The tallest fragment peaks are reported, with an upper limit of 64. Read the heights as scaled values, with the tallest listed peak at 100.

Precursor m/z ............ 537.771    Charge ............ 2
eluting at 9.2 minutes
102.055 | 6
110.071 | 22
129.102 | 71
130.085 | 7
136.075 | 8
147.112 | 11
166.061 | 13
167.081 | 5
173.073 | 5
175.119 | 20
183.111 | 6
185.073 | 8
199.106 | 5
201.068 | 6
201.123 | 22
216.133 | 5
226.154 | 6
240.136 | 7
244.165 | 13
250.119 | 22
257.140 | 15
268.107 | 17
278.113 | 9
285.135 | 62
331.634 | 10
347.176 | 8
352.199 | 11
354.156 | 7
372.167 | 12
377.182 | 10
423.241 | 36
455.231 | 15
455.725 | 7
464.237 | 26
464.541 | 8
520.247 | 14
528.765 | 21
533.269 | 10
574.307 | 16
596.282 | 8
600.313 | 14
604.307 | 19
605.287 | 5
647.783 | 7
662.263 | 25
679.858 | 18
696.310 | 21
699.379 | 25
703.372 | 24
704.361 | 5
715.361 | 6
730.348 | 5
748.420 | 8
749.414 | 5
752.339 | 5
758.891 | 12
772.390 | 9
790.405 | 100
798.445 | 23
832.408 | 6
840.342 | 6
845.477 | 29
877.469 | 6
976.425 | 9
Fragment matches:
175.119: y1
533.269: y5
604.307: y6
703.372: y7
790.405: y8
464.237: y9++
285.135: b2
372.167: b3
772.390: y8-H2O
455.231: y9-H2O++
455.725: y9-NH3++
354.156: b3-H2O
257.140: a2
528.765: precursor-H2O++
102.055: imm E
110.071: imm H
Match: FHSVAGTAER (prob. 99%)
Mods: none
Elemental formula: C46H71N15O15
Calculated mass: 1073.5254 Da
Backbone bonds with an ion: 6 of 9
Precursor neutral mass: 1073.527 Da

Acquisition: The sample originates from Akkermansia muciniphila ATCC BAA-835. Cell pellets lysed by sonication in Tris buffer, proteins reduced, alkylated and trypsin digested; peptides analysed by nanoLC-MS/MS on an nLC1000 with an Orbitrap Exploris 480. Digestion enzyme: trypsin. Spectra were recorded on Orbitrap Exploris 480 using HCD fragmentation.